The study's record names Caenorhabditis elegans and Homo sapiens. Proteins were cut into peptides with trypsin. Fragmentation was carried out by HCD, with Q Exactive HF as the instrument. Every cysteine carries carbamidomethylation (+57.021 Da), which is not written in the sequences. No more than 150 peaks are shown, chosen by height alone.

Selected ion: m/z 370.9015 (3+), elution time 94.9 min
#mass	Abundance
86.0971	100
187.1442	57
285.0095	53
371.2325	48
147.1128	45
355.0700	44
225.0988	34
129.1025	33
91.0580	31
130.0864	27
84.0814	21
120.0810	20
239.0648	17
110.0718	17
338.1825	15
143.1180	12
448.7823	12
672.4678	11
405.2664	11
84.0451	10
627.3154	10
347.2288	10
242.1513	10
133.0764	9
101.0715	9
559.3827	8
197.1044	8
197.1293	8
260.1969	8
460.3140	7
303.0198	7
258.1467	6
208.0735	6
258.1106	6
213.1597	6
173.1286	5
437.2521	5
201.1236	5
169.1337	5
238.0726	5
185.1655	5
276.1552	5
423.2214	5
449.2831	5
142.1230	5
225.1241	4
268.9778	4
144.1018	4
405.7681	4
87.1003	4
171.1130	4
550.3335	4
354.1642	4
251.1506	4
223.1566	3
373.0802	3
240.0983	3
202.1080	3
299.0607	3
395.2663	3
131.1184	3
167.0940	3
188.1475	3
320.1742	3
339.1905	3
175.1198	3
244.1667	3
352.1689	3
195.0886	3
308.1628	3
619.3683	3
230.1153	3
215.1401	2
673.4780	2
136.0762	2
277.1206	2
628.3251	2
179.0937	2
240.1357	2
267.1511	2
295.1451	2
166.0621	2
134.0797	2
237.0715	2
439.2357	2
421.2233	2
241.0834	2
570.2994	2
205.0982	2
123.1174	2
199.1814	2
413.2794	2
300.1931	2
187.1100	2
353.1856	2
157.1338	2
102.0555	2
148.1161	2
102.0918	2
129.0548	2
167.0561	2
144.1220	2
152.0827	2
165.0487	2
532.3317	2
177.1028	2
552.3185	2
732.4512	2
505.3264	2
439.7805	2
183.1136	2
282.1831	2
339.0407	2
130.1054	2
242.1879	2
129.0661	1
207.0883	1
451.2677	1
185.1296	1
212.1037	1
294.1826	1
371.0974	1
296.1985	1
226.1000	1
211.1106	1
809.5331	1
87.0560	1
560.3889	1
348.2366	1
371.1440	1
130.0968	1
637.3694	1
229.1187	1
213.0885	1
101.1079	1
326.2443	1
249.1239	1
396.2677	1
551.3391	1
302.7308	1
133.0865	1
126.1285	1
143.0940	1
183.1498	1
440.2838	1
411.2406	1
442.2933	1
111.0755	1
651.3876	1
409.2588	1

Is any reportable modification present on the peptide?
Negative.

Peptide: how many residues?
The peptide has 10 residues.

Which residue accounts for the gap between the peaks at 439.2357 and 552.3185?
A difference of 113.0828 is observed; it matches leucine or isoleucine (L/I), residue mass 113.0841.

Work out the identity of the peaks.
147.1128	y1 +K
260.1969	y2 +L
347.2288	y3 +S
460.3140	y4 +L
559.3827	y5 +V
672.4678	y6 +L
809.5331	y7 +H
405.2664	y7²⁺
448.7823	y8²⁺ +S
505.3264	y9²⁺ +I
215.1401	b2 +TI
439.2357	b4 +SH
552.3185	b5 +L
651.3876	b6 +V
129.1025	y1-H2O
130.0864	y1-NH3
242.1879	y2-H2O
439.7805	y8-H2O²⁺
197.1293	b2-H2O
421.2233	b4-H2O
211.1106	b4-H2O²⁺
187.1442	a2
282.1831	internal VLS-H2O
300.1931	internal VLS
320.1742	internal ISH-H2O
326.2443	internal LVL
338.1825	internal ISH
413.2794	internal LVLS
437.2521	internal SHLV
451.2677	internal ISHL
84.0814	imm(K-NH3)
86.0971	imm(L/I)
101.1079	imm(K)
110.0718	imm(H)
87.1003	imm(L/I) iso1
111.0755	imm(H) iso1
130.1054	y1-H2O iso1
148.1161	y1 iso1
188.1475	a2 iso1
405.7681	y7²⁺ iso1
440.2838	y8-H2O²⁺ iso1
449.2831	y8²⁺ iso1
560.3889	y5 iso1

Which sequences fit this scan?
{"TISHLVLSLK": "99%"}